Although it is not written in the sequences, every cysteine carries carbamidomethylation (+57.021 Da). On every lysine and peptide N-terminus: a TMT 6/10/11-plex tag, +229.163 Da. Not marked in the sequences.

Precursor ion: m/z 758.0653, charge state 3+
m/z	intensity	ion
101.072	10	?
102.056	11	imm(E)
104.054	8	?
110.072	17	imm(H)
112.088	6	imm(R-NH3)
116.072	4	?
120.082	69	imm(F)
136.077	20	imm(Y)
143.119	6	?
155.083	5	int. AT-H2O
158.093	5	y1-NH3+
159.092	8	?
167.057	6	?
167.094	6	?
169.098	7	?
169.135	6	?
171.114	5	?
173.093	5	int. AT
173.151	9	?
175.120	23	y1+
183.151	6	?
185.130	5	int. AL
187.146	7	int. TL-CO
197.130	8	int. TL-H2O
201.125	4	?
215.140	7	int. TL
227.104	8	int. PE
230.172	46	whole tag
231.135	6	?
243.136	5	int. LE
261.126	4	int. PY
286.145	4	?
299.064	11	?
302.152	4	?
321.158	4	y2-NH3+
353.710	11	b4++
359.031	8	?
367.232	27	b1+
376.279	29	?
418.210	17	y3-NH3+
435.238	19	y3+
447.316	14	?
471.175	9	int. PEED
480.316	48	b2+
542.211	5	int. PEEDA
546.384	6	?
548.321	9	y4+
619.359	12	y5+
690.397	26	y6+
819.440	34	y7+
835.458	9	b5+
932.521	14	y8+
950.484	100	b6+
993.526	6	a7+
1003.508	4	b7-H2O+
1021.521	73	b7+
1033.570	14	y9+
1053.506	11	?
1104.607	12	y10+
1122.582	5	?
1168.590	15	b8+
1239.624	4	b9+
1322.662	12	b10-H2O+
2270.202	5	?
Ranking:
* HLPEEDAFATLEAALPYR (very high)
Calculated mass: 2271.1738 Da
Precursor mass error: +0.1 ppm
Share of listed intensity explained: 80%
Cleavages seen: 15 of 17
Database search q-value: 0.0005
Protein match: Adenine deaminase (H16_A1014, Q0KCW5)
Species: Cupriavidus necator
Residues the ladder does not order: P3-E4, P16-Y17

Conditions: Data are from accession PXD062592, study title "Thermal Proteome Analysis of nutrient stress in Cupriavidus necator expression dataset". Sample: Cupriavidus necator H16. Digestion enzyme: trypsin. What were the spectra measured on? Q Exactive. The software merged each recognised isotope cluster into one peak at charge 1.